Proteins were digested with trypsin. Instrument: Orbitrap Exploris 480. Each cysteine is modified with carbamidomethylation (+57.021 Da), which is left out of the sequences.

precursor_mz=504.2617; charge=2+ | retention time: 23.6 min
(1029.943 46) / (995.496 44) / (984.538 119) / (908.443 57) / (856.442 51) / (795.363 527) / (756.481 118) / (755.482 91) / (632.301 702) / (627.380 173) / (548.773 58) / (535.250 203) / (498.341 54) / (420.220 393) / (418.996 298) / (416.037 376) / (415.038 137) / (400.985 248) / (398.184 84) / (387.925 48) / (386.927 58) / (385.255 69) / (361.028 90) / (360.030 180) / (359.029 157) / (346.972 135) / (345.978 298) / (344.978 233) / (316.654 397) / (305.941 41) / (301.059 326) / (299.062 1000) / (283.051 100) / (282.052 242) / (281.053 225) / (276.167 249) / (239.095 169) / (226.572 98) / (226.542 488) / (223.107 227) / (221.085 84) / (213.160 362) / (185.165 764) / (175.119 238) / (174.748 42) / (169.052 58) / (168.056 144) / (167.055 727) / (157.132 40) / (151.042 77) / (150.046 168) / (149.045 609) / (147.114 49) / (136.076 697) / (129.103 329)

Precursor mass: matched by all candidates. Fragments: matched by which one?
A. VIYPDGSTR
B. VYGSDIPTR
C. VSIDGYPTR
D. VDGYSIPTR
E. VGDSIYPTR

Answer: A

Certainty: firm
Fragment assignments:
  136.08 imm(Y)
  175.12 y1
  185.17 a2
  213.16 b2
  276.17 y2
  316.65 y6(2+)
  398.18 y7(2+)
  420.22 y4
  535.25 y5
  632.30 y6
  795.36 y7
  908.44 y8
Likely interfering peptide: SYKELPIR, 2+, precursor 503.29. Ions: y3 385.26, y4 498.34, y5 627.38, y6 755.48